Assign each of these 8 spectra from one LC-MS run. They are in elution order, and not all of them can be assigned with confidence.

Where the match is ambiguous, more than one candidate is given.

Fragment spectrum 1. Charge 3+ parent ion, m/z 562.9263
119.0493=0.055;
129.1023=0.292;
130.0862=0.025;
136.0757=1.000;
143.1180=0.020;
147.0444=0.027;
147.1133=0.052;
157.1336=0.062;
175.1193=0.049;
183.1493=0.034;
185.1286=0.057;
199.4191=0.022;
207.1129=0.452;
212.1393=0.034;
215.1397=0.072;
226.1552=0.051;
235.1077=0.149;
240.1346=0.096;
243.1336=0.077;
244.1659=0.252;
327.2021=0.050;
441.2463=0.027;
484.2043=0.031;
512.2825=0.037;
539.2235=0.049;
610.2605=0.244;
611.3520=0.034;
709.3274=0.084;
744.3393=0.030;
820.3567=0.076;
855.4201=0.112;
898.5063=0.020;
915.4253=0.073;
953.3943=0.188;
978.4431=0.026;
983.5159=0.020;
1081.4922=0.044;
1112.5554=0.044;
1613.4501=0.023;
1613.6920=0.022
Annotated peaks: y1 +K (147.1133) | y2 +P (244.1659) | y4 +NT(ph) (539.2235) | y5 +A (610.2605) | y6 +V (709.3274) | y8 +DE (953.3943) | y9 +K (1081.4922) | b2 +YA (235.1077) | b8 (978.4431) | y1-H2O (129.1023) | y1-NH3 (130.0862) | y2-H2O (226.1552) | y3-H3PO4 (327.2021) | y4-H3PO4 (441.2463) | y5-H3PO4 (512.2825) | y6-H3PO4 (611.3520) | y7-H2O (820.3567) | y8-H3PO4 (855.4201) | y9-H3PO4 (983.5159) | y10-H3PO4 (1112.5554) | a2 (207.1129) | int. AL-CO (157.1336) | int. AL (185.1286) | int. LE-CO (215.1397) | int. LE (243.1336) | imm Y (136.0757)
Leading candidate: YALEEKDEVANT(ph)PK
Match probability: 0.98
Close rivals: n/a
Chemical formula: C70H112N17O29P

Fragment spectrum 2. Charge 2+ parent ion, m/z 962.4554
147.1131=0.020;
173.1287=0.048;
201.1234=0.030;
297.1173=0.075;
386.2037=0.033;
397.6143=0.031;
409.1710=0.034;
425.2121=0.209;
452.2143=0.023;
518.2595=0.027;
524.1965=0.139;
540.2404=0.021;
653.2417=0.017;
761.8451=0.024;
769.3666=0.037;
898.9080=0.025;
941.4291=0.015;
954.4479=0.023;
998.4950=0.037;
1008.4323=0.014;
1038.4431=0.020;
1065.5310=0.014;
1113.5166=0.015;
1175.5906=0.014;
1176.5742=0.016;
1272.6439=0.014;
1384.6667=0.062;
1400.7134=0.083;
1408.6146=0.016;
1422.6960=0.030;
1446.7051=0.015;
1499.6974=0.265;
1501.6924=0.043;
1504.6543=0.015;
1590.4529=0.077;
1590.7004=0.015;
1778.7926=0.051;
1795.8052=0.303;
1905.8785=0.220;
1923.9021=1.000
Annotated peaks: y1 +K (147.1131) | y4 +DQQ (518.2595) | y11 (1400.7134) | b2 +SI (201.1234) | b4 +AD(na) (409.1710) | b5 +D (524.1965) | b6 +E (653.2417) | y3-NH3 (386.2037) | b13-NH3 (1504.6543) | a2 (173.1287) | parent (1923.9021)
Leading candidate: SIADDERLNQLEDQQK + a sodium ion in place of a proton (+21.982 Da) (site open)
Match probability: 0.40
Close rivals: n/a

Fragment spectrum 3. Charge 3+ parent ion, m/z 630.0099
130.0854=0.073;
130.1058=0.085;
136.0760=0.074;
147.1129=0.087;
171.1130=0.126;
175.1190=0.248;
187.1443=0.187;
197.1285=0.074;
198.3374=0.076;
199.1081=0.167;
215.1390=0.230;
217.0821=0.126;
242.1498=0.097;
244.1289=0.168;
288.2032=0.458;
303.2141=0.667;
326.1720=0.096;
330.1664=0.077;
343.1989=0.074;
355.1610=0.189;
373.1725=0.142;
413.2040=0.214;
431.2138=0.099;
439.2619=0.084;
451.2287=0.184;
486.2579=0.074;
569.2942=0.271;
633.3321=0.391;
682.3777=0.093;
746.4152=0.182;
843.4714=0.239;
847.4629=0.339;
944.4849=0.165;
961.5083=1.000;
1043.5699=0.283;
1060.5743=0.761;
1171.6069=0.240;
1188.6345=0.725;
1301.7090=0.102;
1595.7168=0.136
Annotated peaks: y1 +R (175.1190) | y2 +K (303.2141) | y5 +TND (633.3321) | y6 +L (746.4152) | y7 +T (847.4629) | y8 +N (961.5083) | y9 +V (1060.5743) | y10 +Q (1188.6345) | y11 +I (1301.7090) | b2 +(cam)-VS (244.1289) | b3 +E (373.1725) | b4 +L (486.2579) | y8-NH3 (944.4849) | y10-NH3 (1171.6069) | b3-H2O (355.1610) | b5-H2O (569.2942) | b6-H2O (682.3777) | int. LT-CO (187.1443) | int. LT-H2O (197.1285) | int. LT (215.1390) | int. SE (217.0821) | int. IQ (242.1498) | int. SEL (330.1664) | int. TIQ (343.1989) | int. SELT (431.2138)
Leading candidate: (cam)-VSELTIQVNTLTNDKR
Match probability: 0.70
Close rivals: n/a

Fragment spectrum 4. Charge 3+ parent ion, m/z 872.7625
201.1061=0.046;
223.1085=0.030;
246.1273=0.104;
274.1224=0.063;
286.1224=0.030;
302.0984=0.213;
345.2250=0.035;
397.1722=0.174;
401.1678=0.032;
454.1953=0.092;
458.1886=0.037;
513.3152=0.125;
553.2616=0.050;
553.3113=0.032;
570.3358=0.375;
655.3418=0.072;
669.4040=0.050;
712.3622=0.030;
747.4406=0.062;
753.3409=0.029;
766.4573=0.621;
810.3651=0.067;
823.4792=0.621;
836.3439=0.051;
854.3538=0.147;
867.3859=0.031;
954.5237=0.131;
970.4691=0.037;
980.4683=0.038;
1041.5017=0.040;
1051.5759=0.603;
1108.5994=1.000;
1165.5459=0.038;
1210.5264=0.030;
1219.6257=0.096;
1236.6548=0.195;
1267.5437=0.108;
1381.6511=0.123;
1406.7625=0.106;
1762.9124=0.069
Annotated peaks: y3 +GLR (345.2250) | y5 +PA (513.3152) | y6 +G (570.3358) | y7 +V (669.4040) | y8 +P (766.4573) | y9 +G (823.4792) | y10 +M (954.5237) | y11 +P (1051.5759) | y12 +G (1108.5994) | y13 +Q (1236.6548) | y15 +GL (1406.7625) | b3 +DGE (302.0984) | b4 +V (401.1678) | b5 +G (458.1886) | b9 (854.3538) | b13 (1210.5264) | b14 +G (1267.5437) | y6-NH3 (553.3113) | y13-NH3 (1219.6257) | b9-H2O (836.3439) | int. GPM (286.1224) | int. PP(ox)GE (397.1722)
Leading candidate: DGEVGPP(ox)GEP(ox)GSVGLQGPMGPVGPAGLR
Match probability: 0.65
Close rivals: DGEVGP(ox)PGEP(ox)GSVGLQGPMGPVGPAGLR [0.05]
The fragments leave the site open.

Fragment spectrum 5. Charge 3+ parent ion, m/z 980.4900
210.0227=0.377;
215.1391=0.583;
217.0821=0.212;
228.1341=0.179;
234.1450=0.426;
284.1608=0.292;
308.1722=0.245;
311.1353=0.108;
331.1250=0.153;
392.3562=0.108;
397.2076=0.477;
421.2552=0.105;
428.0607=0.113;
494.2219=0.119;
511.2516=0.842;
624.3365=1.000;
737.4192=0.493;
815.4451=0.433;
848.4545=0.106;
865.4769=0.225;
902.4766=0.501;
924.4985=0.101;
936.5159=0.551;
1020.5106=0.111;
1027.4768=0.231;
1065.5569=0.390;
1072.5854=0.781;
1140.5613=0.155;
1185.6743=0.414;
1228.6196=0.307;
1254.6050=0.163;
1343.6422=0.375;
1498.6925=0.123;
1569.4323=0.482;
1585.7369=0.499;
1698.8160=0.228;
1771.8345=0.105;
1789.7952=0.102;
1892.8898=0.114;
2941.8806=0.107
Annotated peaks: y2 +SK (234.1450) | y3 +Y (397.2076) | y4 +N (511.2516) | y5 +L (624.3365) | y6 +I (737.4192) | y7 +Q (865.4769) | y8 +A (936.5159) | y9 +E (1065.5569) | y10 +Y (1228.6196) | y11 +D (1343.6422) | y13 +NQ (1585.7369) | y14 +I (1698.8160) | b2 +LT (215.1391) | y4-NH3 (494.2219) | y7-NH3 (848.4545) | b3-H2O (284.1608) | int. SE (217.0821) | int. IN (228.1341) | int. LH(cam) (308.1722) | int. SEN (331.1250) | int. LLH(cam) (421.2552)
Leading candidate: LTSENFELLH(cam)INQDYEAQILNYSK
Match probability: 0.65
Close rivals: n/a

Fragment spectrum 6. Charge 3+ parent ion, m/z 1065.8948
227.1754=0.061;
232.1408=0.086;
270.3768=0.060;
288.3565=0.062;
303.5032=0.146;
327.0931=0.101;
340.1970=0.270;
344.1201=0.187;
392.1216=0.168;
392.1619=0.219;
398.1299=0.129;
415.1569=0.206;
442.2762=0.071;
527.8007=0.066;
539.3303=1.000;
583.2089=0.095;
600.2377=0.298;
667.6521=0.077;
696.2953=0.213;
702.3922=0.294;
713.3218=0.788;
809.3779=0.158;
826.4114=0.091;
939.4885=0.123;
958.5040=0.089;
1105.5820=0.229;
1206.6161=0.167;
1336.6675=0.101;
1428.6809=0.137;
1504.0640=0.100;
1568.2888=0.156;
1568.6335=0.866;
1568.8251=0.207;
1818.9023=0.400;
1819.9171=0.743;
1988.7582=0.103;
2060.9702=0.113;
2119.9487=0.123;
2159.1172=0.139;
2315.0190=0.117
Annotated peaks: y2 +GR (232.1408) | y4 +PL (442.2762) | y5 +P (539.3303) | y6 +Y (702.3922) | y8 +QQ (958.5040) | y9 +F (1105.5820) | y10 +T (1206.6161) | y15 (1818.9023) | b3 +(cam)-NGD (344.1201) | b4 +A (415.1569) | b6 +AN (600.2377) | b7 +I (713.3218) | b8 +L (826.4114) | b9 +L (939.4885) | b3-NH3 (327.0931) | b4-NH3 (398.1299) | b6-NH3 (583.2089) | b7-NH3 (696.2953) | b8-NH3 (809.3779) | int. IL (227.1754) | int. PNK (340.1970) | y15 13C (1819.9171)
Leading candidate: (cam)-NGDAANILLVPNKPLC(cam)LETFQQYPPLGR
Match probability: 0.50
Close rivals: n/a

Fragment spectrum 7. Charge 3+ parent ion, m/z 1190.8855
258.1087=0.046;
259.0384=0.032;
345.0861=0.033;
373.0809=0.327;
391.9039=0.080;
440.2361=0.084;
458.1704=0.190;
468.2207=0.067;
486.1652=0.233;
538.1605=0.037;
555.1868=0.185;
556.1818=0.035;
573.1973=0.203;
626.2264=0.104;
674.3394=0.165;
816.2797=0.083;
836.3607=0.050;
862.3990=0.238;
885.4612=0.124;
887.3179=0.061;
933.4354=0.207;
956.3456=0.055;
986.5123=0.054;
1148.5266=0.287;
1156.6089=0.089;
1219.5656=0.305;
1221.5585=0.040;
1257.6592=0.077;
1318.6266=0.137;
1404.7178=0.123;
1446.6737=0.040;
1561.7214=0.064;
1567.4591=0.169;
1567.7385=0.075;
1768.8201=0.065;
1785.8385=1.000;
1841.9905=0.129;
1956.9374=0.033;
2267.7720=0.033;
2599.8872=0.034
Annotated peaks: y4 (440.2361) | y6 +SF (674.3394) | y8 +GM (862.3990) | y9 +A (933.4354) | y11 +SQ (1148.5266) | y12 +A (1219.5656) | y13 +V (1318.6266) | b2 +C(pyrocam)D (259.0384) | b3 +N (373.0809) | b4 +L (486.1652) | b5 +S (573.1973) | b8 +ADG (816.2797) | b9 +A (887.3179) | b5-H2O (555.1868) | b6-H2O (626.2264) | b10-H2O (956.3456) | a3 (345.0861) | a4 (458.1704) | parent++ (1785.8385) | int. PQNQ (468.2207)
Leading candidate: C(pyrocam)DNLSADGASVIGLQMGLPQNQVASQAGMSFGAHR
Match probability: 0.40
Close rivals: n/a

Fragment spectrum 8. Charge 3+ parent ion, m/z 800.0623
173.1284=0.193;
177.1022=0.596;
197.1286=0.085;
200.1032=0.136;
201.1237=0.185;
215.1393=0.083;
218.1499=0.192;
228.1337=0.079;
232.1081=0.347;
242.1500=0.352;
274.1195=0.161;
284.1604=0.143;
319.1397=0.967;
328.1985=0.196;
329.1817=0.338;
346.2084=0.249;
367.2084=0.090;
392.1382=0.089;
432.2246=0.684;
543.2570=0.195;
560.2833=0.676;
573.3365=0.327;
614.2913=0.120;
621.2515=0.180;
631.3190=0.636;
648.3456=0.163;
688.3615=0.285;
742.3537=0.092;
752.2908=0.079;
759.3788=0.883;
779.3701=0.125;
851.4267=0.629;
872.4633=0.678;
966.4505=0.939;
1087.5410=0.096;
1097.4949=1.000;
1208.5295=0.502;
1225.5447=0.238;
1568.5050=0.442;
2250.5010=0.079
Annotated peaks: y2 +AK (218.1499) | y3 +Q (346.2084) | y5 +NL (573.3365) | y6 +D (688.3615) | y7 +Y (851.4267) | y8 +D (966.4505) | y9 +M (1097.4949) | y10 +Q (1225.5447) | b2 +(cam)-FN (319.1397) | b3 +L (432.2246) | b4 +Q (560.2833) | b5 +A (631.3190) | b6 +Q (759.3788) | b7 +L (872.4633) | y2-NH3 (201.1237) | y3-H2O (328.1985) | y3-NH3 (329.1817) | y10-NH3 (1208.5295) | b4-NH3 (543.2570) | b5-NH3 (614.2913) | b6-NH3 (742.3537) | a1 (177.1022) | int. LT-H2O (197.1286) | int. QA (200.1032) | int. LT (215.1393) | int. NL (228.1337) | int. LQ (242.1500)
Leading candidate: (cam)-FNLQAQLTSLQMDYDNLQAK
Match probability: 0.75
Close rivals: n/a

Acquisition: Taxon: Schistosoma mansoni. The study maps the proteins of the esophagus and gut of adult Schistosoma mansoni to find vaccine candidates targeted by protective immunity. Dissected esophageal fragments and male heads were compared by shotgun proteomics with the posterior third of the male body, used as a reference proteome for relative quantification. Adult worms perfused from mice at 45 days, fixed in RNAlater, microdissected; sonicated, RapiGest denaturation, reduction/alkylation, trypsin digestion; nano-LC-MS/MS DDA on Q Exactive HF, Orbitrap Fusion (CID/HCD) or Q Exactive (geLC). Sample conditions: material: esophageal fragment; time: adult, 45 days after mouse infection. Proteolytic enzyme: trypsin.